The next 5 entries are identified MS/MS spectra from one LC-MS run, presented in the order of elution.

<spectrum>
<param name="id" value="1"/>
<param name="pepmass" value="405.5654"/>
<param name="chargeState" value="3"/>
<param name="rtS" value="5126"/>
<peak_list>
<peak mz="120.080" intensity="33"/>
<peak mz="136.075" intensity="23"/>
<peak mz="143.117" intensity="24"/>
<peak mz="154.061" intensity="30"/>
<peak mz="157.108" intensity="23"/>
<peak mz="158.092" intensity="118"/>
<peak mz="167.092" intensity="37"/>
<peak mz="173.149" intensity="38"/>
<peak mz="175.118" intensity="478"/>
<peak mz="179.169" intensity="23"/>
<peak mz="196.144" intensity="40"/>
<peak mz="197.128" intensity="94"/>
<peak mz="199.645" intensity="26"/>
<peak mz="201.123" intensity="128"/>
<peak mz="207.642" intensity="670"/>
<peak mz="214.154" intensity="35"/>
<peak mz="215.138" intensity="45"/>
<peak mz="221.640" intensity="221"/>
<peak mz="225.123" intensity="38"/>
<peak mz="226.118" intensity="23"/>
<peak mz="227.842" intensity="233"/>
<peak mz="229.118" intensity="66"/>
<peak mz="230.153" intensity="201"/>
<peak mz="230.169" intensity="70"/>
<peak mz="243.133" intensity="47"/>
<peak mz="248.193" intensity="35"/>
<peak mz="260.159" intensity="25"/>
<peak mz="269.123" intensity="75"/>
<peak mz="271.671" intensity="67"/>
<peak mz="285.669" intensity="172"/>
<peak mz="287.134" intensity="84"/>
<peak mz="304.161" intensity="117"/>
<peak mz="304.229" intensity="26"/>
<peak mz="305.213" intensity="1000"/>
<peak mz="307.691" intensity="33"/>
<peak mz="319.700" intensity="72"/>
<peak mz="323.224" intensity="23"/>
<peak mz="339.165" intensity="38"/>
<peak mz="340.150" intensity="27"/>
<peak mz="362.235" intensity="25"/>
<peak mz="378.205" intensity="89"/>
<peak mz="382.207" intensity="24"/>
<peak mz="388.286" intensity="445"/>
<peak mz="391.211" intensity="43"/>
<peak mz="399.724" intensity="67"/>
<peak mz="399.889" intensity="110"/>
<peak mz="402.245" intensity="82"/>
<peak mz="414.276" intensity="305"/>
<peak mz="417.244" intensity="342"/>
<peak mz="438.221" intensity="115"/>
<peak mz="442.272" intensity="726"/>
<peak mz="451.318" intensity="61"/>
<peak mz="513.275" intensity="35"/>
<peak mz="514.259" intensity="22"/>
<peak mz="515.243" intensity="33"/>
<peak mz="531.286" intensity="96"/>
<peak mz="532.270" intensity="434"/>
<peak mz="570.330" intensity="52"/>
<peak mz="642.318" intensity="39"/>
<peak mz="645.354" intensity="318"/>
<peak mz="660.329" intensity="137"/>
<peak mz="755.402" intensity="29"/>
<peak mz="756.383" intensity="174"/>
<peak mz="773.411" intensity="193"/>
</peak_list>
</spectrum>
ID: (tmtpro)-HQLDLER (very strong, 99%)
Elemental formula: C46[13C]7H88N14[15N]2O16
Explained intensity: 64%
Taxon: Homo sapiens
Peaks accounted for:
  175.12 y1
  304.16 y2
  417.24 y3
  532.27 y4
  645.35 y5
  773.41 y6
  442.27 b1
  221.64 b1++
  570.33 b2
  285.67 b2++
  399.72 b4++
  157.11 y1-H2O
  158.09 y1-NH3
  287.13 y2-NH3
  514.26 y4-H2O
  515.24 y4-NH3
  755.40 y6-H2O
  756.38 y6-NH3
  378.21 y6-H2O++
  391.21 b4-NH3++
  414.28 a1
  399.89 parent-NH3+++
  201.12 LD-CO internal
  215.14 LE-CO internal
  225.12 LE-H2O internal
  229.12 LD internal
  243.13 LE internal
  305.21 intact tag

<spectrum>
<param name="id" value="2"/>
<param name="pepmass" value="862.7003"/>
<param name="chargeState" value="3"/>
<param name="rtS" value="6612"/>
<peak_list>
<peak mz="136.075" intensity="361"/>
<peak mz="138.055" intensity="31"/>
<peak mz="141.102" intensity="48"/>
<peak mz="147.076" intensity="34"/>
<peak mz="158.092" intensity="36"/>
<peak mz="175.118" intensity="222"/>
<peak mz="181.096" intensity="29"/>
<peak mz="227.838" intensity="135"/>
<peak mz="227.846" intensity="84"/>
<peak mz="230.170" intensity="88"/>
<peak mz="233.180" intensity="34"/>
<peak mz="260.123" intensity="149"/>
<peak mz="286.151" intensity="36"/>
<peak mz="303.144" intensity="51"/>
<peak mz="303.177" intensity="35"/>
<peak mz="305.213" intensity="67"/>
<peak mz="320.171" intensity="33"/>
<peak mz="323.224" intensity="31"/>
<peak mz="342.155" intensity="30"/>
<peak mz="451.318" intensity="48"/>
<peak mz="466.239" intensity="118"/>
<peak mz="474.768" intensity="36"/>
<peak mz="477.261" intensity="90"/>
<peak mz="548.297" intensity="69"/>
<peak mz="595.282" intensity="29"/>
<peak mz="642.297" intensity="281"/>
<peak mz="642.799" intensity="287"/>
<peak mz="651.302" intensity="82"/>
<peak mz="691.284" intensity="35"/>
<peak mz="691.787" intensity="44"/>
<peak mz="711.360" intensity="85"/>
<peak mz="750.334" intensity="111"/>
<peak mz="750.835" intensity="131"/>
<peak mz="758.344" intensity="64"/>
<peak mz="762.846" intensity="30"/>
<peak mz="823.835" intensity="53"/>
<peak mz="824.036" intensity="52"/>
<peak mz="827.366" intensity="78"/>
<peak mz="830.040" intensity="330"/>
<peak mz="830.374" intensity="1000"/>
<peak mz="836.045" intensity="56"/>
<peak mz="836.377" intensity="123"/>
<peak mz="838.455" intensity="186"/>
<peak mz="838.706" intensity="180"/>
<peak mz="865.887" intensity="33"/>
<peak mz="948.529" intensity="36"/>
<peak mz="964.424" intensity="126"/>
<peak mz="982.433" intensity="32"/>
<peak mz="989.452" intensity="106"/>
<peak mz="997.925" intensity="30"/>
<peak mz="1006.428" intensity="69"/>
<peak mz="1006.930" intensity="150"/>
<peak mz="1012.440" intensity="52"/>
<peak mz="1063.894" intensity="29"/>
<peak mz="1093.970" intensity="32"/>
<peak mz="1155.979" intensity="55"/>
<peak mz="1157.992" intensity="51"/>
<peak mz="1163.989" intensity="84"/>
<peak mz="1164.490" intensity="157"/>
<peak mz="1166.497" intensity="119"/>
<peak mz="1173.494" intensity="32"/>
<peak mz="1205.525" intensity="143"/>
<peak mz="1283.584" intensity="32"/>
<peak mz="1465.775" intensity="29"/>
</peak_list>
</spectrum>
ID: (tmtpro)-GDAYYDTDYRHS(ph)YEYQR (very strong, 99%)
Elemental formula: C105[13C]7H154N27[15N]2O40P
Explained intensity: 49%
Taxon: Homo sapiens
Peaks accounted for:
  175.12 y1
  303.18 y2
  466.24 y3
  595.28 y4
  758.34 y5
  691.28 y9++
  477.26 b2
  548.30 b3
  711.36 b4
  989.45 b6
  1205.53 b8
  762.85 b10++
  158.09 y1-NH3
  286.15 y2-NH3
  827.37 y6-H3PO4
  964.42 y7-H3PO4
  1283.58 y9-H3PO4
  642.30 y9-H3PO4++
  750.33 y11-H3PO4++
  1006.43 y15-H3PO4++
  865.89 b12-H3PO4++
  830.04 parent-H3PO4+++
  136.08 immonium Y
  305.21 intact tag
  642.80 y9-H3PO4++ iso1
  691.79 y9++ iso1
  750.84 y11-H3PO4++ iso1
  1006.93 y15-H3PO4++ iso1

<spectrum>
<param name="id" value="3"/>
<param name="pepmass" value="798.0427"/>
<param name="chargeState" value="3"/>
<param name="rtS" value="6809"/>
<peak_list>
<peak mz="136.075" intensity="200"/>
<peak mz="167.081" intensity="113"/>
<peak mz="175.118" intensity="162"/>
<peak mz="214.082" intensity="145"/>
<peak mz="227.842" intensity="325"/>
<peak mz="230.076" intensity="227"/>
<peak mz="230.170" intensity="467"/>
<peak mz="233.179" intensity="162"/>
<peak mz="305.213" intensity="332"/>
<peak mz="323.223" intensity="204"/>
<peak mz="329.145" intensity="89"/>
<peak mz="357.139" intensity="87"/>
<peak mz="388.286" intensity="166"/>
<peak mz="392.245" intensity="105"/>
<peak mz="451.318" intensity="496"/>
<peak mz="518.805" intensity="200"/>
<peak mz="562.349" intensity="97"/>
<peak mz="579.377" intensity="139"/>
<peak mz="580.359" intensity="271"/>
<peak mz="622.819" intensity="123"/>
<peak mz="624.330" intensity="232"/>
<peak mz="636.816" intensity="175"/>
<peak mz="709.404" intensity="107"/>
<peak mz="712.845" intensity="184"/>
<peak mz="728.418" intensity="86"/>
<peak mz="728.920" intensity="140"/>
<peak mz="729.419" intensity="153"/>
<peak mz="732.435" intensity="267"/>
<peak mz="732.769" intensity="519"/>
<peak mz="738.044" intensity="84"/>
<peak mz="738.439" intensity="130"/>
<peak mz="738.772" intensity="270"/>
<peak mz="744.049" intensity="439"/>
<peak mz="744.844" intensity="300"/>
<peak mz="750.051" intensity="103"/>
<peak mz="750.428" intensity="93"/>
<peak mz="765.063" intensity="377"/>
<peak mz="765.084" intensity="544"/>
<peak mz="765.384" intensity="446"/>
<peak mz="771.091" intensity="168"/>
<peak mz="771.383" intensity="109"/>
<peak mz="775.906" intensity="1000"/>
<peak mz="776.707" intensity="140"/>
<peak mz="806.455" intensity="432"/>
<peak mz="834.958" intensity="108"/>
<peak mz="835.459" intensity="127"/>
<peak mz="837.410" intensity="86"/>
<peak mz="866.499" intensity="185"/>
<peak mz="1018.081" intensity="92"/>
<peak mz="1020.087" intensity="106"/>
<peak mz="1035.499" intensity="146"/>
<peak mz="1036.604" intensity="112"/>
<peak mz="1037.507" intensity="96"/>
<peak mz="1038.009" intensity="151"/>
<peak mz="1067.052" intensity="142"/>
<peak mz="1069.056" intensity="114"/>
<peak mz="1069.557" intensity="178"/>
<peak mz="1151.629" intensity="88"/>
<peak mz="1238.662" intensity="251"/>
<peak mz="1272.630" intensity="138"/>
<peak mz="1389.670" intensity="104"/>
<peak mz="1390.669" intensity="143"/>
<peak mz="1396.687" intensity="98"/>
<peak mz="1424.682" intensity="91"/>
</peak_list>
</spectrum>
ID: (tmtpro)-RFGEYNSNM(ox)S(ph)PEEK(tmtpro) (strong, 90%)
Elemental formula: C87[13C]14H157N22[15N]4O36PS
Explained intensity: 24%
Taxon: Homo sapiens
Peaks accounted for:
  451.32 y1
  580.36 y2
  709.40 y3
  806.46 y4
  1272.63 b8
  636.82 b8++
  562.35 y2-H2O
  744.84 b10-H3PO4++
  765.38 parent-H3PO4+++
  776.71 parent-CH4SO+++
  136.08 immonium Y
  305.21 intact tag

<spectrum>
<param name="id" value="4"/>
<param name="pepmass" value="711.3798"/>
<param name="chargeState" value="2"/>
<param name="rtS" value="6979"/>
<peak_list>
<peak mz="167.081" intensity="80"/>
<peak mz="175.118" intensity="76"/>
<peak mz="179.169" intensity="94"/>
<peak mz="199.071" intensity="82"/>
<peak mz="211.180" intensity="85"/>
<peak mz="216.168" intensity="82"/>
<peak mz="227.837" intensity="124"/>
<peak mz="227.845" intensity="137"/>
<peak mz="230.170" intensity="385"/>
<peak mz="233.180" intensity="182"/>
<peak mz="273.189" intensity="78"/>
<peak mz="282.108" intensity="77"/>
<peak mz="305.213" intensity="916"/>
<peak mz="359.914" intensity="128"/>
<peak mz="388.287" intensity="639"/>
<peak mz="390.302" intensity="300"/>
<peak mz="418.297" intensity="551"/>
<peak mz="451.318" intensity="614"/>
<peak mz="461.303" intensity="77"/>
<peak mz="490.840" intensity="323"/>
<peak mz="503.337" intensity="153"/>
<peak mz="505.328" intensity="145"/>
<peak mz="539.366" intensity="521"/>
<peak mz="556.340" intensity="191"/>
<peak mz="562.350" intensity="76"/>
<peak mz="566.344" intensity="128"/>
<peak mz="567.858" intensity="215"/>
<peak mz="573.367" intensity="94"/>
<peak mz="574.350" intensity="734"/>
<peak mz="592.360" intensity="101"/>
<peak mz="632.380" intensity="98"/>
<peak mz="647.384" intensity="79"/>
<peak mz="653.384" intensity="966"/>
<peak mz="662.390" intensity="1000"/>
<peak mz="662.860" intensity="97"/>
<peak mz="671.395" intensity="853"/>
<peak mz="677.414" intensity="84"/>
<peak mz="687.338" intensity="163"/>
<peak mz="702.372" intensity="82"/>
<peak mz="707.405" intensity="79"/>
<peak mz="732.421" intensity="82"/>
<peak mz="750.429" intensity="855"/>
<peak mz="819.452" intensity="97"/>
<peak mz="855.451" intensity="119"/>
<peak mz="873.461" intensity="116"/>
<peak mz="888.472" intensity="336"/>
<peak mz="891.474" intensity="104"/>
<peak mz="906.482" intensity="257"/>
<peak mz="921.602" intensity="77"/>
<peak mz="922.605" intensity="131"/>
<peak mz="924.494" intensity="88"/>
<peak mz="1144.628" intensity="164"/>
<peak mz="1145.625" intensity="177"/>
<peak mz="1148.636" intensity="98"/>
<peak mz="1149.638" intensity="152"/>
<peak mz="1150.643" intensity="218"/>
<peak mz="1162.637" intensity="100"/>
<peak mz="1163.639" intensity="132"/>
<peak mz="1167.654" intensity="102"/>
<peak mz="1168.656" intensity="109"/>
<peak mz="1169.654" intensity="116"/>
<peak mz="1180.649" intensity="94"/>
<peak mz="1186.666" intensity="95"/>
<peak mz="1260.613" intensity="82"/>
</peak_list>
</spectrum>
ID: (tmtpro)-ISS(ph)PSDK(tmtpro) (very strong, 98%)
Elemental formula: C46[13C]14H103N10[15N]4O22P
Explained intensity: 40%
Taxon: Homo sapiens
Peaks accounted for:
  451.32 y1
  566.34 y2
  750.43 y4
  418.30 b1
  505.33 b2
  732.42 y4-H2O
  819.45 y5-H3PO4
  906.48 y6-H3PO4
  574.35 b3-H3PO4
  873.46 b6-H3PO4
  390.30 a1
  662.39 parent-H3PO4++
  702.37 parent-H2O++
  305.21 intact tag

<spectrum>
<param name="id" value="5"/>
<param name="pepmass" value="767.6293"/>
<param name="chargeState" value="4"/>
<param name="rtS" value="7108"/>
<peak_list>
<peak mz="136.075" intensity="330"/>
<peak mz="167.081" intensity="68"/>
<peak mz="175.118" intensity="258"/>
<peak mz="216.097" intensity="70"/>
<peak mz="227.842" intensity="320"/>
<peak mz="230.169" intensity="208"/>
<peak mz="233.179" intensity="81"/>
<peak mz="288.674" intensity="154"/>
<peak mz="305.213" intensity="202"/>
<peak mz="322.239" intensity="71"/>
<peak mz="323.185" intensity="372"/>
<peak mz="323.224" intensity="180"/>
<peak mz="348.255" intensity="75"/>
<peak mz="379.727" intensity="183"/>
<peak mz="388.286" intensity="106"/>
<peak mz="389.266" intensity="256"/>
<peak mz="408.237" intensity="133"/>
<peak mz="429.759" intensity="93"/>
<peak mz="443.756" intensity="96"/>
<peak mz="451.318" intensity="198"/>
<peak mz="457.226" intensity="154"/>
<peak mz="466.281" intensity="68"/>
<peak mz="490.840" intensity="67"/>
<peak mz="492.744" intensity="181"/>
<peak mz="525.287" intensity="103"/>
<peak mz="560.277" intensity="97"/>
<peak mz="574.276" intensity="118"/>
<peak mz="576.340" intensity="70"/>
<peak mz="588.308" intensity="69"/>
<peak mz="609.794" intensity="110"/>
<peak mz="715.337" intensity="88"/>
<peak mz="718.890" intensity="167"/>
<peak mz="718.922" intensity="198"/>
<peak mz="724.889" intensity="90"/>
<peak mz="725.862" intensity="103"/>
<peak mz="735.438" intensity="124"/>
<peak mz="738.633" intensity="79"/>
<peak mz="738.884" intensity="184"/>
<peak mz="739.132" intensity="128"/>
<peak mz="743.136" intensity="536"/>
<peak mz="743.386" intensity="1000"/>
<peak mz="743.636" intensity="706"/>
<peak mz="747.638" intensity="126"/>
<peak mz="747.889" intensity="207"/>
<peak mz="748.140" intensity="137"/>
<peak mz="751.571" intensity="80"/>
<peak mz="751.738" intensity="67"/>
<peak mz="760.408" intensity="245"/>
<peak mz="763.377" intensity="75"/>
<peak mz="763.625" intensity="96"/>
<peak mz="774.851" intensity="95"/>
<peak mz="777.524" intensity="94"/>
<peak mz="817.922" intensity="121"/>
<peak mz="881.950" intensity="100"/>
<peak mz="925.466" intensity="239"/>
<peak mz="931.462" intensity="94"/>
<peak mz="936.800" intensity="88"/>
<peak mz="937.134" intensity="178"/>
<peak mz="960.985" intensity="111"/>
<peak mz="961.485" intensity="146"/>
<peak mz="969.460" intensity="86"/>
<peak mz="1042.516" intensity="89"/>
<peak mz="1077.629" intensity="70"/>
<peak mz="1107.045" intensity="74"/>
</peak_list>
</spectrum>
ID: (tmtpro)-RDS(ph)LGAYASQDANEQGQDLGK(tmtpro)R (very strong, 99%)
Elemental formula: C112[13C]14H206N35[15N]4O47P
Explained intensity: 65%
Taxon: Homo sapiens
Peaks accounted for:
  175.12 y1
  777.52 y4
  389.27 y4++
  1077.63 y7
  724.89 y10++
  760.41 y11++
  817.92 y12++
  881.95 y13++
  588.31 y13+++
  925.47 y14++
  960.99 y15++
  1042.52 y16++
  576.34 b2
  288.67 b2++
  457.23 b5++
  492.74 b6++
  574.28 b7++
  609.79 b8++
  774.85 b11++
  323.19 b3-H3PO4++
  379.73 b4-H3PO4++
  408.24 b5-H3PO4++
  443.76 b6-H3PO4++
  525.29 b7-H3PO4++
  725.86 b11-H3PO4++
  715.34 a3
  743.14 parent-H3PO4++++
  763.38 parent-NH3++++
  216.10 SQ internal
  136.08 immonium Y
  305.21 intact tag
  743.39 parent-H3PO4++++ iso1
  743.64 parent-H3PO4++++ iso2
  763.63 parent-NH3++++ iso1
  961.49 y15++ iso1

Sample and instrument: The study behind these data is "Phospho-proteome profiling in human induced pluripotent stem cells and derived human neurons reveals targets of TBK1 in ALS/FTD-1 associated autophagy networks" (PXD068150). The sample was sourced from Homo sapiens. Sample details: method: TMTpro 18-plex, Orbitrap HCD MS2. Enzyme used for proteolysis: trypsin. Frag. method: HCD.